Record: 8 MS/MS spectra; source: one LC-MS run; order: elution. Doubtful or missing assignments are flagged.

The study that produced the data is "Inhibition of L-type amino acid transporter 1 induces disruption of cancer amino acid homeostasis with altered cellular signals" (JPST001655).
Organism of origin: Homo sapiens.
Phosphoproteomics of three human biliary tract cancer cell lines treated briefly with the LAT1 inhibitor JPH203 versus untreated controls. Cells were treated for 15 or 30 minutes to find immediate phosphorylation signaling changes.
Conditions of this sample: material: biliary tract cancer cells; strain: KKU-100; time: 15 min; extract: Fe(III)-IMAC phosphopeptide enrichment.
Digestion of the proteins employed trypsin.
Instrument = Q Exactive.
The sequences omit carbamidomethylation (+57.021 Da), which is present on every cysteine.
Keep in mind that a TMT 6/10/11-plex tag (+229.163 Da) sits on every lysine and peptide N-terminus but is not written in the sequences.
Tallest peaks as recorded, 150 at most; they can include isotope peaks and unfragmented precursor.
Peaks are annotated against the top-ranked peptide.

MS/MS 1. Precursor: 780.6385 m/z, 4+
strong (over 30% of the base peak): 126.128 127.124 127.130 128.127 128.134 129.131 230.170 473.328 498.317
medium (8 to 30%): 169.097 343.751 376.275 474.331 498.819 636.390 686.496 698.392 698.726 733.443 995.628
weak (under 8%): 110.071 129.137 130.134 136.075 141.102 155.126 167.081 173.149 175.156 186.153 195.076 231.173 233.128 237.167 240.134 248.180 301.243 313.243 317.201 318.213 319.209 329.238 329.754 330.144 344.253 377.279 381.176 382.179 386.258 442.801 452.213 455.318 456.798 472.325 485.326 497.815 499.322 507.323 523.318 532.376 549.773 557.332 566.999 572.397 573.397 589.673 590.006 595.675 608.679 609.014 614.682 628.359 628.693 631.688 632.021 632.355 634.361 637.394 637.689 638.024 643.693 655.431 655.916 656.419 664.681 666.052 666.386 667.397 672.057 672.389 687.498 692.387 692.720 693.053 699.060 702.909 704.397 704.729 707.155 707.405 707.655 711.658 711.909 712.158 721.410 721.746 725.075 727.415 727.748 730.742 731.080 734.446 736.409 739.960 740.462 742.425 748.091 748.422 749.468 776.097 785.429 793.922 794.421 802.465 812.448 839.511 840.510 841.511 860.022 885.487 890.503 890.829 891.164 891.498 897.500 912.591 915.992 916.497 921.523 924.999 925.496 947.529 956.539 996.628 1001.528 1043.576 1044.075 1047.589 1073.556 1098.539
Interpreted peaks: y(1) +K = 376.275, y(2) +P = 473.328, y(2)^2+ = 237.167, y(3) +Y = 636.390, y(4) +P = 733.443, b(1) +V = 329.238, b(2) +K = 686.496, b(2)^2+ = 343.751, b(4) +PE = 912.591, b(4)^2+ = 456.798, y(2)-H2O = 455.318, y(5)-H3PO4 = 802.465, b(5)-H3PO4 = 995.628, b(5)-H3PO4^2+ = 498.317, b(13)-H3PO4^2+ = 921.523, a(1) = 301.243, imm(H) = 110.071, imm(Y) = 136.075, tag ion = 230.170, reporter ion = 126.128, reporter ion = 127.124, reporter ion = 127.130, reporter ion = 128.127, reporter ion = 128.134, reporter ion = 129.131, reporter ion = 129.137, reporter ion = 130.134, tag ion 13C = 231.173, b(2)^2+ 13C = 344.253, y(1) 13C = 377.279, y(2) 13C = 474.331, b(5)-H3PO4^2+ 13C = 498.819, b(5)-H3PO4^2+ 13C2 = 499.322, y(3) 13C = 637.394, b(2) 13C = 687.498, y(4) 13C = 734.446, b(5)-H3PO4 13C = 996.628
Best hit: VKPET(+79.97)PPRQSHSGS(+79.97)IS(+79.97)PYPK (speculative, 35%) / VKPET(+79.97)PPRQS(+79.97)HSGSIS(+79.97)PYPK (speculative, 15%) / VKPET(+79.97)PPRQSHS(+79.97)GSIS(+79.97)PYPK (speculative, 15%) / VKPETPPRQSHS(+79.97)GS(+79.97)IS(+79.97)PYPK (speculative, 5%)
Localization is not certain.

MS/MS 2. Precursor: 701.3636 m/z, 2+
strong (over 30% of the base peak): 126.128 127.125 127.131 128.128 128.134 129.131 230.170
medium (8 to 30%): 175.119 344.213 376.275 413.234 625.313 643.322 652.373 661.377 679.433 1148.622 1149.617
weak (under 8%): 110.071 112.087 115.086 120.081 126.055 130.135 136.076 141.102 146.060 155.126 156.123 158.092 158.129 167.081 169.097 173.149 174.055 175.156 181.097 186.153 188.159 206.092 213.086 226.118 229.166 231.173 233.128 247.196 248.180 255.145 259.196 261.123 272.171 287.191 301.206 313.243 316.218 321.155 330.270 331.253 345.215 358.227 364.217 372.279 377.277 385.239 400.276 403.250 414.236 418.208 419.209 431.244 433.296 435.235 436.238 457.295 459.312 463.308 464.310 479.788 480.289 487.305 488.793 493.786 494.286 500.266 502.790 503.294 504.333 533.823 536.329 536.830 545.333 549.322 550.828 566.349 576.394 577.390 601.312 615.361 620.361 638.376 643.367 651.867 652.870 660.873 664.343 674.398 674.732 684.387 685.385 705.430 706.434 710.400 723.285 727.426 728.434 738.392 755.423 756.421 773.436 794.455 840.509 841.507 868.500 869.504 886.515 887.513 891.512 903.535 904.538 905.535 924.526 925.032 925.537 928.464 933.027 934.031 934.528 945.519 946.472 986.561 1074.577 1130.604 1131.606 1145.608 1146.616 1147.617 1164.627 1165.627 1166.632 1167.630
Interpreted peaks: y(1) +R = 175.119, y(3) +PY = 435.235, b(1) +G = 287.191, b(2) +L = 400.276, b(3) +S = 487.305, b(4) +Q = 615.361, y(1)-NH3 = 158.092, y(2)-NH3 = 321.155, y(3)-NH3 = 418.208, b(5)-H3PO4 = 684.387, b(6)-H3PO4 = 755.423, b(7)-H3PO4 = 868.500, a(1) = 259.196, a(2) = 372.279, a(3) = 459.312, parent-H3PO4^2+ = 651.867, imm(R-NH3) = 112.087, imm(Y) = 136.076, tag ion = 230.170, reporter ion = 126.128, reporter ion = 127.125, reporter ion = 127.131, reporter ion = 128.128, reporter ion = 128.134, reporter ion = 129.131, reporter ion = 130.135, tag ion 13C = 231.173, y(3)-NH3 13C = 419.209, y(3) 13C = 436.238, parent-H3PO4^2+ 13C = 652.373, parent-H3PO4^2+ 13C2 = 652.870, b(5)-H3PO4 13C = 685.385, b(6)-H3PO4 13C = 756.421, b(7)-H3PO4 13C = 869.504
Best hit: GLSQS(+79.97)ALPYR selected as M+1 (fair, 75%)

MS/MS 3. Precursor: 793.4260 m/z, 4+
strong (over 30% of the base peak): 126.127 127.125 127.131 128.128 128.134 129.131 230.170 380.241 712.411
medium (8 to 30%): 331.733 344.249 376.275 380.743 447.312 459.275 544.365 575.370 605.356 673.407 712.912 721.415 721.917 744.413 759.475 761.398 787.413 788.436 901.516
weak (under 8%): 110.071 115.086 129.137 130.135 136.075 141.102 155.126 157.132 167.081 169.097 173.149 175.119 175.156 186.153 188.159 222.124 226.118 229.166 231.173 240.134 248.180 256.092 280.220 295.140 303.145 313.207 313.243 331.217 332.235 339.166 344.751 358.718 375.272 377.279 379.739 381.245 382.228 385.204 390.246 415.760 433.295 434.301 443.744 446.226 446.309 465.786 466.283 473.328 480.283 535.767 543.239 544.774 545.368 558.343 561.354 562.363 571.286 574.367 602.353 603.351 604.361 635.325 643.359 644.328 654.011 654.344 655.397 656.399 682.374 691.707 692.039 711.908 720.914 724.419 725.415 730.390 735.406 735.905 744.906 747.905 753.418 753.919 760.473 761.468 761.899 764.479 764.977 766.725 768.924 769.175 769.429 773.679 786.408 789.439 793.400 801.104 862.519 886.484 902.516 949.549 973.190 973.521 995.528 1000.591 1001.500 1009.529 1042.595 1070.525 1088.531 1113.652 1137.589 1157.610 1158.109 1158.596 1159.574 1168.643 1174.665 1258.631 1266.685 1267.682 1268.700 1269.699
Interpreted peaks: y(1) +K = 376.275, y(2) +A = 447.312, y(3) +P = 544.365, y(4) +E = 673.407, y(5) +D = 788.436, y(6) +I = 901.516, y(7) +V = 1000.591, y(10)^2+ +GKL = 764.479, b(3) +KGN(+0.98) = 759.475, b(3)^2+ = 380.241, b(4)^2+ +A = 415.760, b(5)^2+ +E = 480.283, y(4)-H2O = 655.397, y(18)-H3PO4^2+ = 1157.610, b(9)-H3PO4^2+ = 644.328, parent-H3PO4^4+ = 768.924, tag ion = 230.170, reporter ion = 126.127, reporter ion = 127.125, reporter ion = 127.131, reporter ion = 128.128, reporter ion = 128.134, reporter ion = 129.131, reporter ion = 129.137, reporter ion = 130.135, tag ion 13C = 231.173, y(1) 13C = 377.279, b(3)^2+ 13C = 380.743, b(3)^2+ 13C2 = 381.245, y(3) 13C = 545.368, y(4)-H2O 13C = 656.399, b(3) 13C = 760.473, y(10)^2+ 13C = 764.977, parent-H3PO4^4+ 13C = 769.175, parent-H3PO4^4+ 13C2 = 769.429, y(5) 13C = 789.439, y(6) 13C = 902.516, y(18)-H3PO4^2+ 13C = 1158.109
Best hit: KGN(+0.98)AEGS(+79.97)SDEEGKLVIDEPAK (good, 90%)

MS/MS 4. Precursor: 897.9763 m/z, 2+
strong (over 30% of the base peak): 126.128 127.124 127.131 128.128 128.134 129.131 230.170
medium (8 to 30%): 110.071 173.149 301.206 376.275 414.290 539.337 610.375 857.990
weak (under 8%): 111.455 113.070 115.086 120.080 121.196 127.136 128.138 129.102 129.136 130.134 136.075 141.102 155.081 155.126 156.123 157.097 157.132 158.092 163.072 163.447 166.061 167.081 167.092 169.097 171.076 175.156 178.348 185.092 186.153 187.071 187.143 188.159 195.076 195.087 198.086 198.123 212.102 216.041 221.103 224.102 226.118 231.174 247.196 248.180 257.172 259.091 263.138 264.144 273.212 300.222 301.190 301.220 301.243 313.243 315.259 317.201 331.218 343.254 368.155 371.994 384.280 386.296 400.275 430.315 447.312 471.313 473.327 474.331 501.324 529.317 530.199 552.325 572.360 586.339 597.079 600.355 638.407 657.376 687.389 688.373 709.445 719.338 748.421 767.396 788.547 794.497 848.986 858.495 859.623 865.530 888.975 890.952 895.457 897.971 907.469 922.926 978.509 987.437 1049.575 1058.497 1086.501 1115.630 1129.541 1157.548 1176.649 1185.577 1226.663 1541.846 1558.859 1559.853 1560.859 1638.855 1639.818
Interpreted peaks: y(2) +KA = 447.312, y(3) +Y = 610.375, y(4) +V = 709.445, y(6) +GV = 865.530, b(1) +I = 343.254, b(2) +G = 400.275, b(3) +E = 529.317, b(4) +G = 586.339, b(5) +T = 687.389, b(7) +Y(+79.97)G = 987.437, b(8) +V = 1086.501, b(9) +V = 1185.577, a(1) = 315.259, a(3) = 501.324, parent-H3PO4^2+ = 848.986, parent-H2O^2+ = 888.975, parent^2+ = 897.971, imm(Y) = 136.075, imm(Y(ph)) = 216.041, tag ion = 230.170, reporter ion = 126.128, reporter ion = 127.124, reporter ion = 127.131, reporter ion = 127.136, reporter ion = 128.128, reporter ion = 128.134, reporter ion = 128.138, reporter ion = 129.131, reporter ion = 129.136, reporter ion = 130.134, tag ion 13C = 231.174
Best hit: IGEGTY(+79.97)GVVYKA (firm, 99%)

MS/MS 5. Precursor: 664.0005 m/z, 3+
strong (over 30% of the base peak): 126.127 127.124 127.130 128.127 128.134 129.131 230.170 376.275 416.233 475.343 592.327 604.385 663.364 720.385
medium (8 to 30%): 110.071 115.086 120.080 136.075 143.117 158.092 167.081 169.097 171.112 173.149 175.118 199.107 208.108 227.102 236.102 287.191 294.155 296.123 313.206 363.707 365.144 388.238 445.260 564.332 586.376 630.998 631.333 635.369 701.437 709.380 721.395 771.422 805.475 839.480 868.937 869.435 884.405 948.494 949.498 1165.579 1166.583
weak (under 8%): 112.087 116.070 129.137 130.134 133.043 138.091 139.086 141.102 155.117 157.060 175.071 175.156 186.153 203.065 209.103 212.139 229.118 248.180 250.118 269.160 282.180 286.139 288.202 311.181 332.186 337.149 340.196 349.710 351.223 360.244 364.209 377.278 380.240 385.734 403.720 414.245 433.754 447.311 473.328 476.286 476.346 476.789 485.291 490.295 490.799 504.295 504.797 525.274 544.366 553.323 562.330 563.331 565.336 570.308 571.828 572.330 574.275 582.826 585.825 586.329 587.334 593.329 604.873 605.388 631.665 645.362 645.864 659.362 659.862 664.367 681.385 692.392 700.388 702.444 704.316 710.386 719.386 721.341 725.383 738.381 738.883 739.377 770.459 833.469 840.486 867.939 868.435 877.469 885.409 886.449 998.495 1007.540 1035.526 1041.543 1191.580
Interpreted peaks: y(1) +K = 376.275, y(2) +V = 475.343, y(3) +E = 604.385, y(4) +P = 701.437, y(4)^2+ = 351.223, y(5) +S(+79.97) = 868.435, b(1) +G = 287.191, b(2) +T = 388.238, b(3) +G = 445.260, b(4) +F = 592.327, b(6) +AG = 720.385, b(7) +I = 833.469, b(8) +D = 948.494, b(9) +S = 1035.526, y(3)-H2O = 586.376, y(5)-H3PO4 = 770.459, y(5)-H3PO4^2+ = 385.734, b(11)-H3PO4 = 1191.580, a(2) = 360.244, a(4) = 564.332, a(6) = 692.392, a(7) = 805.475, int(GI-CO) = 143.117, int(SS-H2O) = 157.060, int(GI) = 171.112, int(SS) = 175.071, int(PE-CO) = 199.107, int(DS) = 203.065, int(PE) = 227.102, int(ID) = 229.118, int(GID) = 286.139, imm(F) = 120.080, tag ion = 230.170, reporter ion = 126.127, reporter ion = 127.124, reporter ion = 127.130, reporter ion = 128.127, reporter ion = 128.134, reporter ion = 129.131, reporter ion = 129.137, reporter ion = 130.134, y(1) 13C = 377.278, y(2) 13C = 476.346, a(4) 13C = 565.336, b(4) 13C = 593.329, y(3) 13C = 605.388, y(4) 13C = 702.444, b(6) 13C = 721.395, b(8) 13C = 949.498
Best hit: GTGFAGIDSSS(+79.97)PEVK (firm, 98%)

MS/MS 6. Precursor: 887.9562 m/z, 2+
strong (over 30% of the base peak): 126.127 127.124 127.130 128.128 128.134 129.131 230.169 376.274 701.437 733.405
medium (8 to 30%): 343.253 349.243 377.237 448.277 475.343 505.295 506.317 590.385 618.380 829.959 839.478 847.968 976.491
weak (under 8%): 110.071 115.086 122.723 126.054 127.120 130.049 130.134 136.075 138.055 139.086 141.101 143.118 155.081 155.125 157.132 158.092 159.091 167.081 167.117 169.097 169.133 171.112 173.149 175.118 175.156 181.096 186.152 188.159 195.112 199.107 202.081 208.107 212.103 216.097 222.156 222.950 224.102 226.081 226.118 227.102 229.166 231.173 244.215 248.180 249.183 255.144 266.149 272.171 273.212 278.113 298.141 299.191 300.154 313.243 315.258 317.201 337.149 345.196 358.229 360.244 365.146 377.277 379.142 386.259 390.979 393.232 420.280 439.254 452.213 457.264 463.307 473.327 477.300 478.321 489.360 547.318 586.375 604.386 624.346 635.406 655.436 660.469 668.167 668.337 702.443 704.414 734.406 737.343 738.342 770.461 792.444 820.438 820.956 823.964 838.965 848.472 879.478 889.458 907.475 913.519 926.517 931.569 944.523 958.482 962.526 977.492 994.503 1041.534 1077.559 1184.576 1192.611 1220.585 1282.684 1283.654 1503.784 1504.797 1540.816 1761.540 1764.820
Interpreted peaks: y(1) +K = 376.274, y(2) +V = 475.343, y(3) +E = 604.386, y(4) +P = 701.437, b(1) +F = 377.237, b(2) +A = 448.277, b(3) +G = 505.295, b(4) +I = 618.380, b(5) +D = 733.405, b(6) +S = 820.438, b(7) +S = 907.475, y(3)-H2O = 586.375, y(5)-H3PO4 = 770.461, y(7)-H3PO4 = 944.523, b(8)-H3PO4 = 976.491, a(1) = 349.243, a(2) = 420.280, a(3) = 477.300, a(4) = 590.385, a(6) = 792.444, a(7) = 879.478, parent-H3PO4^2+ = 838.965, int(GI-CO) = 143.118, int(GI) = 171.112, int(PE-CO) = 199.107, int(PE) = 227.102, tag ion = 230.169, reporter ion = 126.127, reporter ion = 127.120, reporter ion = 127.124, reporter ion = 127.130, reporter ion = 128.128, reporter ion = 128.134, reporter ion = 129.131, reporter ion = 130.134, tag ion 13C = 231.173, y(1) 13C = 377.277, y(4) 13C = 702.443, b(5) 13C = 734.406, b(8)-H3PO4 13C = 977.492
Best hit: FAGIDSSS(+79.97)PEVK (firm, 98%)

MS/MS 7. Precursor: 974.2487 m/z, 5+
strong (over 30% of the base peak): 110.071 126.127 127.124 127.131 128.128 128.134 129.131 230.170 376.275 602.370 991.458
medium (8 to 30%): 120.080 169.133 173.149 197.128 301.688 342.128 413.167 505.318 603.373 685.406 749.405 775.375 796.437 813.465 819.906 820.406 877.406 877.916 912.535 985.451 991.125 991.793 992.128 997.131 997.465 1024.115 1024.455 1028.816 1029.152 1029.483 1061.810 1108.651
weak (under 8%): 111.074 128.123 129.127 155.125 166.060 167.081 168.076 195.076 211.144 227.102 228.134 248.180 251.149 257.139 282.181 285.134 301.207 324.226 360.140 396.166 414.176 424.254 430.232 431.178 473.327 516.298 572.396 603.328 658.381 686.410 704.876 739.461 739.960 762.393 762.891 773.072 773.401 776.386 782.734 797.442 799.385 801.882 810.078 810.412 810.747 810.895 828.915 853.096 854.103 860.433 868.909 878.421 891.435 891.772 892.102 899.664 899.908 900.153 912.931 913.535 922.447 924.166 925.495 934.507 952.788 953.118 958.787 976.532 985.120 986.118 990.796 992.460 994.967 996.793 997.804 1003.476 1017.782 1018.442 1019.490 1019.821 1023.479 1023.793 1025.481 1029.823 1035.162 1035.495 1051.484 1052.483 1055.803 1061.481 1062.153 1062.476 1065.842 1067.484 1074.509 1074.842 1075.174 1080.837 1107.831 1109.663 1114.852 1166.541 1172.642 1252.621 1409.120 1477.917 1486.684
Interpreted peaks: y(1) +K = 376.275, y(2) +E = 505.318, y(3) +P = 602.370, y(3)^2+ = 301.688, y(4) +M(+15.99) = 749.405, y(6) +VQ = 976.532, y(8) +PV = 1172.642, b(1) +A = 301.207, b(3) +NT = 516.298, b(4) +S = 603.328, b(6) +GD = 775.375, b(7) +F = 922.447, b(8) +E = 1051.484, b(9)^2+ +K = 704.876, b(10)^2+ +D = 762.393, b(11)^2+ +D = 819.906, b(12)^2+ +D = 877.406, b(13)^2+ +A = 912.931, y(4)-CH4SO = 685.406, y(5)-CH4SO = 813.465, y(5)-NH3 = 860.433, y(5)-H2O^2+ = 430.232, y(6)-CH4SO = 912.535, y(8)-CH4SO = 1108.651, b(11)-H2O^2+ = 810.895, int(PV-CO) = 169.133, int(PV) = 197.128, int(EP) = 227.102, int(VQ) = 228.134, int(IH) = 251.149, int(HF-CO) = 257.139, int(HF) = 285.134, int(HFE-H2O) = 396.166, int(HFE) = 414.176, int(PVVQ) = 424.254, imm(H) = 110.071, imm(F) = 120.080, tag ion = 230.170, reporter ion = 126.127, reporter ion = 127.124, reporter ion = 127.131, reporter ion = 128.123, reporter ion = 128.128, reporter ion = 128.134, reporter ion = 129.127, reporter ion = 129.131, imm(H) 13C = 111.074, y(3) 13C = 603.373, y(4)-CH4SO 13C = 686.410, b(10)^2+ 13C = 762.891, b(11)^2+ 13C = 820.406, y(6)-CH4SO 13C = 913.535, b(8) 13C = 1052.483, y(8)-CH4SO 13C = 1109.663
Best hit: ANTSGDFEKDDDAYKT(+79.97)EDS(+79.97)DDIHFEPVVQM(+15.99)PEK selected as M+2 (tentative, 50%) / ANTSGDFEKDDDAY(+79.97)KTEDS(+79.97)DDIHFEPVVQM(+15.99)PEK selected as M+2 (speculative, 30%) / ANTSGDFEKDDDAY(+79.97)KT(+79.97)EDSDDIHFEPVVQM(+15.99)PEK selected as M+2 (speculative, 20%)
Localization is not certain.

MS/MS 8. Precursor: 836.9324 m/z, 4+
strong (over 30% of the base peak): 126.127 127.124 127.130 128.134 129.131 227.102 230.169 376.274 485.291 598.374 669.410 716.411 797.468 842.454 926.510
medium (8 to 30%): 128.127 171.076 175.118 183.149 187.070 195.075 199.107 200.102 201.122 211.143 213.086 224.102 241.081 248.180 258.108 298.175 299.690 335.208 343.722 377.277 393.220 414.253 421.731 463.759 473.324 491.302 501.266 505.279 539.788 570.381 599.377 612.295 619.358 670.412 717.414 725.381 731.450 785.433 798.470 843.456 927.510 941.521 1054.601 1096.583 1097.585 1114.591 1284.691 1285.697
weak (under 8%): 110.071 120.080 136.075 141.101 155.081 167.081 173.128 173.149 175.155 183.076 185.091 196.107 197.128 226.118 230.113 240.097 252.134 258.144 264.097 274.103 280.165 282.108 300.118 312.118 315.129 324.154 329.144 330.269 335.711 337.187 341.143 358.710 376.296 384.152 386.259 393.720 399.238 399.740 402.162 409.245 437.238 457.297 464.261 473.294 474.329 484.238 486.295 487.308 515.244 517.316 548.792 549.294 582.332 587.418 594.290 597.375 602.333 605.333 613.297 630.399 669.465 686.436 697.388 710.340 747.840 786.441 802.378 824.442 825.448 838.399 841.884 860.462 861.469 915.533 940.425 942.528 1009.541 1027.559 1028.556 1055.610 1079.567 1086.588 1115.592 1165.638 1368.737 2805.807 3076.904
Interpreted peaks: y(1) +K = 376.274, y(2) +D = 491.302, y(3) +Q = 619.358, y(4) +P = 716.411, y(4)^2+ = 358.710, y(6) +GS(+79.97) = 940.425, b(2) +PS = 414.253, b(3) +A = 485.291, b(4) +L = 598.374, b(5) +A = 669.410, b(6) +Q = 797.468, b(7) +E = 926.510, b(8) +T = 1027.559, b(9) +S = 1114.591, b(11) +LG = 1284.691, y(2)-H2O = 473.294, y(3)-NH3 = 602.333, y(5)-H3PO4 = 785.433, y(5)-H3PO4^2+ = 393.220, y(6)-H3PO4 = 842.454, y(6)-H3PO4^2+ = 421.731, y(7)-H3PO4 = 941.521, y(8)-H3PO4 = 1054.601, y(11)-H3PO4 = 1368.737, b(8)-H2O = 1009.541, b(9)-H2O = 1096.583, a(2) = 386.259, a(3) = 457.297, a(4) = 570.381, a(9) = 1086.588, int(SL-CO) = 173.128, int(PL-CO) = 183.149, int(GE) = 187.070, int(PE-CO) = 199.107, int(AQ) = 200.102, int(SL) = 201.122, int(PL) = 211.143, int(PQ) = 226.118, int(PE) = 227.102, int(QE-CO) = 230.113, int(QE-H2O) = 240.097, int(QE) = 258.108, int(SLG) = 258.144, int(SGE) = 274.103, int(PLS-H2O) = 280.165, int(PLS) = 298.175, int(GEQ) = 315.129, int(PEP) = 324.154, int(AQE) = 329.144, int(PQD) = 341.143, int(SGEQ) = 402.162, int(PEPL) = 437.238, int(PLSGE) = 484.238, int(PLSGEQ) = 612.295, tag ion = 230.169, reporter ion = 126.127, reporter ion = 127.124, reporter ion = 127.130, reporter ion = 128.127, reporter ion = 128.134, reporter ion = 129.131, y(1) 13C = 377.277, y(5)-H3PO4^2+ 13C = 393.720, b(3) 13C = 486.295, b(4) 13C = 599.377, int(PLSGEQ) 13C = 613.297, b(5) 13C = 670.412, y(4) 13C = 717.414, y(5)-H3PO4 13C = 786.441, b(6) 13C = 798.470, y(6)-H3PO4 13C = 843.456, b(7) 13C = 927.510, y(7)-H3PO4 13C = 942.528, b(8) 13C = 1028.556, y(8)-H3PO4 13C = 1055.610, b(9)-H2O 13C = 1097.585, b(9) 13C = 1115.592, b(11) 13C = 1285.697
Best hit: PSALAQETSLGAPEPLSGEQLVGS(+79.97)PQDK (firm, 99%)